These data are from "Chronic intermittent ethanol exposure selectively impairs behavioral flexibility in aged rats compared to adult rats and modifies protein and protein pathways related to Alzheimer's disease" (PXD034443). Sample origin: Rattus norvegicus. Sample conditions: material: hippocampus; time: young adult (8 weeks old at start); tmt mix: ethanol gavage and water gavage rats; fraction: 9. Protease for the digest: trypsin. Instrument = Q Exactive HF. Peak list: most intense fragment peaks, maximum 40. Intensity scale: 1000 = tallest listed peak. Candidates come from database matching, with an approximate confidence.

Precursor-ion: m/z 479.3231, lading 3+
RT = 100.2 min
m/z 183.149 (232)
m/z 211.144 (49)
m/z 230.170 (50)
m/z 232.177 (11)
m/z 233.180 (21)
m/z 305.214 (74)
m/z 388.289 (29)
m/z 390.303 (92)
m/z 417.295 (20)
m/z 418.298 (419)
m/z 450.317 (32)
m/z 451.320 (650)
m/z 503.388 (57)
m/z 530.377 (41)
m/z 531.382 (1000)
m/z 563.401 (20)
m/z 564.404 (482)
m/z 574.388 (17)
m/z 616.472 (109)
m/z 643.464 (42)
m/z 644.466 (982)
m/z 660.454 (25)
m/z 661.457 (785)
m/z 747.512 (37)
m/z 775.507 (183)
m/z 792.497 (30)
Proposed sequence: [TMTpro]-LLLMPLK[TMTpro]
Reliability: 99%
Mods: a TMTpro tag on the N-terminus and a TMTpro tag on K7
Elemental formula: C56[13C]14H124N10[15N]4O14S
Mass error: -1.3 ppm
Backbone bonds with an ion: 6 of 6
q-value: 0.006
Precursor neutral mass: 1434.947 Da
Explained peaks:
183.149: PL-CO internal
211.144: PL internal
305.214: whole tag
390.303: a1
418.298: b1
451.320: y1
503.388: a2
531.382: b2
564.404: y2
616.472: a3
644.466: b3
661.457: y3
747.512: a4
775.507: b4
792.497: y4